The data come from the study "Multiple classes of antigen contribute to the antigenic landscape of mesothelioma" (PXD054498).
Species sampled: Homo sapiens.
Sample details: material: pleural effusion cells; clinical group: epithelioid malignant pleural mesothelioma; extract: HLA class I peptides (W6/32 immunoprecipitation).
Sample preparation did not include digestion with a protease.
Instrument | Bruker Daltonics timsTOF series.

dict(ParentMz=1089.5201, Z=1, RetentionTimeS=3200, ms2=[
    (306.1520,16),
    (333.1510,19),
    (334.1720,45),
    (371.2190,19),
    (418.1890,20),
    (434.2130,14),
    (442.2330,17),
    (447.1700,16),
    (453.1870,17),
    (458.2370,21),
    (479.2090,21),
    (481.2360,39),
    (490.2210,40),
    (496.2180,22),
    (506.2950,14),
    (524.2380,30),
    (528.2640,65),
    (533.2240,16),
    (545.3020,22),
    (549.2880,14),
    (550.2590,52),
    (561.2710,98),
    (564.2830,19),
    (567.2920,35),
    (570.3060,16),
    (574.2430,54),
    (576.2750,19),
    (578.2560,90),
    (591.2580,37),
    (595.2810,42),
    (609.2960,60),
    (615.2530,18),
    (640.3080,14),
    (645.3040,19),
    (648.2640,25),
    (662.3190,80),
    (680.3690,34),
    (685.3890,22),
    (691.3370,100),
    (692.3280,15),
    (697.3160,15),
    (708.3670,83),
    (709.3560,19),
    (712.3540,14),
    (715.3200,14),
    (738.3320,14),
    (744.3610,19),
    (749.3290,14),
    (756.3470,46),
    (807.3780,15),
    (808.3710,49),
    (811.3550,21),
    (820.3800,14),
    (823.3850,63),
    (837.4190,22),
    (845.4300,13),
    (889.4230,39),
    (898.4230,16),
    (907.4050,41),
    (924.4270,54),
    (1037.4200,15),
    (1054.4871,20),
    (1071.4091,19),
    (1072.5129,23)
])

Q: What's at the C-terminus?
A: F, that is, phenylalanine.

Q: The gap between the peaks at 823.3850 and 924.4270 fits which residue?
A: A difference of 101.0420 is observed; it matches threonine (T), residue mass 101.0477.

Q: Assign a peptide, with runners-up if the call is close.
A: VYAFNLDTF (confidence 99%)

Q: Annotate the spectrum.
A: 333.1510 int. AFN, 334.1720 b3, 481.2360 b4, 490.2210 int. FNLD, 496.2180 int. YAFN, 567.2920 a5, 578.2560 b5-NH3, 591.2580 y5-H2O, 595.2810 b5, 609.2960 y5, 680.3690 a6, 691.3370 b6-NH3, 708.3670 b6, 738.3320 y6-H2O, 756.3470 y6, 823.3850 b7, 907.4050 b8-NH3, 924.4270 b8, 1072.5129 prec-NH3

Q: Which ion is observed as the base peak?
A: The ion b6-NH3 gives the peak at m/z 691.3370; it corresponds to the first 6 residues (VYAFNL), charge 1+ after loss of ammonia.